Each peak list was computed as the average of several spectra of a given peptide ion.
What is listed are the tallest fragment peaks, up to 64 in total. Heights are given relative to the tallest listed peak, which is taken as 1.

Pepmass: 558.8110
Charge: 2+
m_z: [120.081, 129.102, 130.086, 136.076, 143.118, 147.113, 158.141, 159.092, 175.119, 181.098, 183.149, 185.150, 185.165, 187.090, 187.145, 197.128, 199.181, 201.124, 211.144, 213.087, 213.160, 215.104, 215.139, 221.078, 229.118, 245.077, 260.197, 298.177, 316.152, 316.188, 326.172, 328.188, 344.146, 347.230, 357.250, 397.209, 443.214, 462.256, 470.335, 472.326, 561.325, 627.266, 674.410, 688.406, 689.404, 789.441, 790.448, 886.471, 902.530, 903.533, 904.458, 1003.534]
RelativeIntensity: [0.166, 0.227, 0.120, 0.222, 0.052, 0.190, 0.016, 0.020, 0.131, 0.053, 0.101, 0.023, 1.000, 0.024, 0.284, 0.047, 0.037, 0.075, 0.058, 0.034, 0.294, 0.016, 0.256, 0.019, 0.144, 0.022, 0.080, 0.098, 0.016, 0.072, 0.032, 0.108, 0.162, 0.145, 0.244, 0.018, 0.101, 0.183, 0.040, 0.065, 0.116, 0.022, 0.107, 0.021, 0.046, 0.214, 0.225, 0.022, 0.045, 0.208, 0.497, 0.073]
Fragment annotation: 129.102 [y1-H2O], 130.086 [y1-NH3], 147.113 [y1], 185.165 [a2], 201.124 [SL internal], 213.160 [b2], 215.104 [VD internal], 229.118 [DL internal], 260.197 [y2], 316.152 [DSL internal], 328.188 [b3], 344.146 [DDL internal], 347.230 [y3], 443.214 [b4], 462.256 [y4], 561.325 [y5], 674.410 [y6], 789.441 [y7], 904.458 [y8], 1003.534 [y9]
Match: LVDDLVDSLK [99%]
Chemical formula: C49H85N11O18
Share of listed intensity explained: 59%
Bonds covered: 9 of 9
Protein match: Reticulon-4 (RTN4, Q9NQC3)
Position in protein: 1111-1120
Taxon: Homo sapiens
Order not fixed by the main ion series: none

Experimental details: Sample from Homo sapiens. Note that fragmentation was by HCD.